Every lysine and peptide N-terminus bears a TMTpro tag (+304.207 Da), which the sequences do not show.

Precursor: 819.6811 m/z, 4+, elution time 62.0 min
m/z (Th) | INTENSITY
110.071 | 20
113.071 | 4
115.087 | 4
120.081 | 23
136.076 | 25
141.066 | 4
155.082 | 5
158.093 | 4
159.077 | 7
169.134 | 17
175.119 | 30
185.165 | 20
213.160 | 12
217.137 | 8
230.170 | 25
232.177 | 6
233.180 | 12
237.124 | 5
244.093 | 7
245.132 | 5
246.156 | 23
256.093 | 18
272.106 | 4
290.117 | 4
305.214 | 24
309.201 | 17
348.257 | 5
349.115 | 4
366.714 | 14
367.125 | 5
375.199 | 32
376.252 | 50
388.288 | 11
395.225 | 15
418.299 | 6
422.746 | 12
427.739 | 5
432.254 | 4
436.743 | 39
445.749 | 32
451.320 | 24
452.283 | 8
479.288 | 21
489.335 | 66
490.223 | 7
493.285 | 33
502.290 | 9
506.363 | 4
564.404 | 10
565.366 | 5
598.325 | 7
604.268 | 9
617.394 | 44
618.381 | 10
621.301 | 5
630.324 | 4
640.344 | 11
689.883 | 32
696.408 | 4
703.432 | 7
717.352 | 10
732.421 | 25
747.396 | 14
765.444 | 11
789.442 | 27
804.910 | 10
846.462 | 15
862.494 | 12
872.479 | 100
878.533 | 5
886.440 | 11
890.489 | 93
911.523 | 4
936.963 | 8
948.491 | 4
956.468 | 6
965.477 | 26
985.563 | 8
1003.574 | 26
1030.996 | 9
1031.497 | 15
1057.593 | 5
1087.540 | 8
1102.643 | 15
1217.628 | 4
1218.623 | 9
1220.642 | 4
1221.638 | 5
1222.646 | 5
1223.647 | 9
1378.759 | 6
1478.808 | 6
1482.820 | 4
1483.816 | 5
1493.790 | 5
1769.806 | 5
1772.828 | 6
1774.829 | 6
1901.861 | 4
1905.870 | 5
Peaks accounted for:
175.119 → y1
246.156 → y2
375.199 → y3
490.223 → y4
604.268 → y5
717.352 → y6
1378.759 → y10
689.883 → y10 2+
1493.790 → y11
747.396 → y11 2+
804.910 → y12 2+
886.440 → y13 2+
936.963 → y14 2+
965.477 → y15 2+
1030.996 → y16 2+
1087.540 → y17 2+
376.252 → b1
489.335 → b2
617.394 → b3
732.421 → b4
789.442 → b5
890.489 → b6
1003.574 → b7
1102.643 → b8
158.093 → y1-NH3
956.468 → y15-H2O 2+
872.479 → b6-H2O
985.563 → b7-H2O
348.257 → a1
862.494 → a6
141.066 → GT-H2O internal
159.077 → GT internal
185.165 → IV-CO internal
213.160 → IV internal
217.137 → LM-CO internal
244.093 → QD internal
245.132 → LM internal
272.106 → MGT-H2O internal
290.117 → MGT internal
136.076 → Y immonium
305.214 → tag ion
1031.497 → y16 2+ 13C
Leading candidate: AIQDGTIVLMGTYDDGATKLNDEAR - very strong
PTMs: only the fixed ones | Formula: C128[13C]14H233N33[15N]4O48S | Error: -1.5 ppm | Intensity explained: 59% | From protein: Protein FAM3C (FAM3C, Q92520) | Species: Homo sapiens | Observed mass: 3274.695 Da | Order taken from the database: G16-K19

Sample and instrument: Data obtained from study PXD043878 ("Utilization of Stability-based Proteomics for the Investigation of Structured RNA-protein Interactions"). In terms of species, the sample is from Homo sapiens. Experimental condition: strain: LNCaP; material: nuclear lysate. Enzyme: trypsin. Acquisition details: instrument Orbitrap Exploris 480, fragmentation HCD.